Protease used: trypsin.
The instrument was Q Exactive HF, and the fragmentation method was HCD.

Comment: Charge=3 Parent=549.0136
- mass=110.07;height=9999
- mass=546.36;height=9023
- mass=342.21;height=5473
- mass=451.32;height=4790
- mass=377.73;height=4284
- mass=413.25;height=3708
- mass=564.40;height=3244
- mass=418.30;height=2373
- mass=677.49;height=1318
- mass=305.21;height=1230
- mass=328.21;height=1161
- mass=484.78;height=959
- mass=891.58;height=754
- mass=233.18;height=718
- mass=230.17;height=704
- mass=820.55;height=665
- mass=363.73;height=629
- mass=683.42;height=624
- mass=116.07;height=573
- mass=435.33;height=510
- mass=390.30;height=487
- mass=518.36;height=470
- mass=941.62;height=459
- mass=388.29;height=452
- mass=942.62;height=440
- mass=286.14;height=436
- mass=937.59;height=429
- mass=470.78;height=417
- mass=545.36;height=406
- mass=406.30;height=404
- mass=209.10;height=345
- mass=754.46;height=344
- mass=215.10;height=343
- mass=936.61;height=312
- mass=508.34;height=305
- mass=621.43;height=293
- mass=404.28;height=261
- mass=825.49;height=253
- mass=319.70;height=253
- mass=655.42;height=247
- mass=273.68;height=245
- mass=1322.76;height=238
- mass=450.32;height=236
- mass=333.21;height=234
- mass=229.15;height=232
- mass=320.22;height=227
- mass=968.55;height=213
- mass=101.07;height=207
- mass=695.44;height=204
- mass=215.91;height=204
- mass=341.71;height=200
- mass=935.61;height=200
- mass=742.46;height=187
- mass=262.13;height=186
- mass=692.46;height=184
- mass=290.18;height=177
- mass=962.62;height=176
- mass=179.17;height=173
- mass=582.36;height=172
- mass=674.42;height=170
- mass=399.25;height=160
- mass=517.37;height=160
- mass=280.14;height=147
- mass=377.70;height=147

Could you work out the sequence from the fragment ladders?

The neutral mass of the precursor (m/z 549.0136, 3+) is 1644.019 Da.

The y ladder begins at 19.018 (water plus a proton) and is read from the C-terminus:
y1 451.32: +432.30 = K(+304.21)
y2 564.40: +113.08 = L/I
y3 677.49: +113.09 = L/I
y4 820.55: +143.06 = E(+14.02)
y5 891.58: +71.03 = A
y6 962.62: +71.04 = A
Whole peptide (MH+) minus the last y ion: 682.41 = a gap that this step does not resolve

Stepping through the b ions from the N-terminus, beginning from a proton (1.007):
b1 418.30: +417.29 = L/I with the terminal +304.21
b2 546.36: +128.06 = Q
b3 683.42: +137.06 = H
b4 754.46: +71.04 = A
b5 825.49: +71.03 = A
b6 968.55: +143.06 = E(+14.02)
Gap between the last b ion and the whole peptide (MH+, less water): 658.47 = a gap that this step does not resolve

The peptide in the match is [+304.2071]-LQHAAE[+14.0157]LIK[+304.2071], at 1644.022 Da by calculation. These steps cannot tell L from I.

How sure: probable, 90%
Identified fragments: 101.07 imm. Q, 110.07 imm. H, 209.10 int. HA, 215.10 int. AE[+14.0157], 280.14 int. HAA, 286.14 int. AAE[+14.0157], 305.21 intact tag, 333.21 b3-H2O(2+), 342.21 b3(2+), 377.73 b4(2+), 390.30 a1, 413.25 b5(2+), 418.30 b1, 451.32 y1, 484.78 b6(2+), 518.36 a2, 546.36 b2, 564.40 y2, 655.42 a3, 677.49 y3, 683.42 b3, 754.46 b4, 820.55 y4, 825.49 b5, 891.58 y5, 962.62 y6, 968.55 b6